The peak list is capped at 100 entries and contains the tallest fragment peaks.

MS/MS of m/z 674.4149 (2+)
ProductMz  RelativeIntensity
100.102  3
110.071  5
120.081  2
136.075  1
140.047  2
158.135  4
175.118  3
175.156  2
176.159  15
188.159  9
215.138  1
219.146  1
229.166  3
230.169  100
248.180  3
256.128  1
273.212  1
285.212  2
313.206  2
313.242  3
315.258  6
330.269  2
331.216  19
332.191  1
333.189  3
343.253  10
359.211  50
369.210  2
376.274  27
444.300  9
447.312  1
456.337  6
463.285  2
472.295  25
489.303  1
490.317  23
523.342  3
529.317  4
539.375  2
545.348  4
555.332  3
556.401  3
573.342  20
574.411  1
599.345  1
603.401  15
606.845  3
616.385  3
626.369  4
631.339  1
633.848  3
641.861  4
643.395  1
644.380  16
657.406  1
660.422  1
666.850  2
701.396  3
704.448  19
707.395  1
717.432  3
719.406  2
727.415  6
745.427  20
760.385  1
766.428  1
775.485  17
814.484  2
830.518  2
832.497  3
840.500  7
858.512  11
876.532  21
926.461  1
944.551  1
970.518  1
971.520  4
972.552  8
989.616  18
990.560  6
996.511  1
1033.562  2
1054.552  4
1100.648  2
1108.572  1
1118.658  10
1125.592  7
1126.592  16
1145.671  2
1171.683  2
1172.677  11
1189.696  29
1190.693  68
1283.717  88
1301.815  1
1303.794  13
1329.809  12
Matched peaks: 230.169 = whole tag | 331.216 = a1 | 359.211 = b1 | 376.274 = y1 | 444.300 = a2 | 472.295 = b2 | 490.317 = y2 | 545.348 = a3 | 555.332 = b3-H2O | 573.342 = b3 | 603.401 = y3 | 616.385 = a4 | 626.369 = b4-H2O | 644.380 = b4 | 704.448 = y4 | 717.432 = a5 | 727.415 = b5-H2O | 745.427 = b5 | 775.485 = y5 | 830.518 = a6 | 840.500 = b6-H2O | 858.512 = b6 | 876.532 = y6 | 972.552 = b7 | 989.616 = y7
Sequence: (+229.16)-ELTATLNK(+229.16)
Chance of being right: 99%
Modified residues: a TMT 6/10/11-plex tag on the N-terminus and a TMT 6/10/11-plex tag on K8; Precursor error: -1.7 ppm; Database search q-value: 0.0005; Protein: Uncharacterized protein (NEMVEDRAFT_v1g221291, A7T2A8); Position in protein: 141-148; Species: Nematostella vectensis; Neutral mass: 1346.815 Da

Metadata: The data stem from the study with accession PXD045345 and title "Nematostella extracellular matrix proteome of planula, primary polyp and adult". This sample is of Nematostella vectensis origin. Sample conditions: material: decellularized mesoglea (extracellular matrix). Enzyme used for proteolysis: trypsin. Instrument | Q Exactive.